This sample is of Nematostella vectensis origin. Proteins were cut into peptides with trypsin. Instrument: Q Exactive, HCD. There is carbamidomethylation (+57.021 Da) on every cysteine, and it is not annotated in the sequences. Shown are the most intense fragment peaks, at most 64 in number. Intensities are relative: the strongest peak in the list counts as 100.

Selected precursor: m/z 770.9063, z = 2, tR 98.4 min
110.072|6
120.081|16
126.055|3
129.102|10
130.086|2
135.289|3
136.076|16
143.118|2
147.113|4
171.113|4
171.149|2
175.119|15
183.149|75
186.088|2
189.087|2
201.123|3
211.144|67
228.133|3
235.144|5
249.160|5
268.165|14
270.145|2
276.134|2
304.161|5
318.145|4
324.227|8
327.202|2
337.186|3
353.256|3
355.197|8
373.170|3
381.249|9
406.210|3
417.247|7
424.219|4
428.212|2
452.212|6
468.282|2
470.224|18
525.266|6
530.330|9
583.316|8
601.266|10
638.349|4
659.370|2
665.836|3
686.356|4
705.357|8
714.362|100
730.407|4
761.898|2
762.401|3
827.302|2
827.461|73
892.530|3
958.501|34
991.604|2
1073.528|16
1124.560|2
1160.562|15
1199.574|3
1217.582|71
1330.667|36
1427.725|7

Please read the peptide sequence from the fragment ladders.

The precursor, m/z 770.9063 with charge state 2+, has neutral mass 1539.798 Da.

y-ion ladder, read starting at the C-terminus, from H2O plus a proton (19.018):
y1 175.119: +156.101 = R
y2 304.161: +129.042 = E
y3 417.247: +113.086 = L/I
y4 530.330: +113.083 = L/I
y5 659.370: +129.040 = E
y6 730.407: +71.037 = A
y7 827.461: +97.054 = P
y8 958.501: +131.040 = M
y9 1073.528: +115.027 = D
y10 1160.562: +87.034 = S
y11 1217.582: +57.020 = G
y12 1330.667: +113.085 = L/I
y13 1427.725: +97.058 = P
Delta (MH+ - last y): 113.08 = L/I

b series, read from the N-terminus, starting from a proton (1.007):
b2 211.144: +210.137 = a mass that would fit L/I + P
b3 324.227: +113.083 = L/I
b4 381.249: +57.022 = G
b5 468.282: +87.033 = S
b 1124.560: +656.278 = a gap that this step does not resolve
Between the last b ion and the whole peptide (MH+ - H2O): 398.23 = a gap that this step does not resolve

The peptide comes out as IPLGSDMPAEIIER, calculated mass 1539.797 Da. The ladders do not distinguish L from I.

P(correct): 99%
Peak assignments:
- 143.118: internal LG-CO
- 171.113: internal LG
- 175.119: y1
- 183.149: a2
- 211.144: b2
- 268.165: internal PLG
- 304.161: y2
- 324.227: b3
- 353.256: a4
- 355.197: internal PLGS
- 373.170: internal LGSD
- 381.249: b4
- 417.247: y3
- 468.282: b5
- 470.224: internal PLGSD
- 530.330: y4
- 601.266: internal PLGSDM
- 659.370: y5
- 665.836: y12^2
- 705.357: y13-H2O^2
- 730.407: y6
- 761.898: precursor-H2O^2
- 827.461: y7
- 958.501: y8
- 1073.528: y9
- 1124.560: b11
- 1160.562: y10
- 1199.574: y11-H2O
- 1217.582: y11
- 1330.667: y12
- 1427.725: y13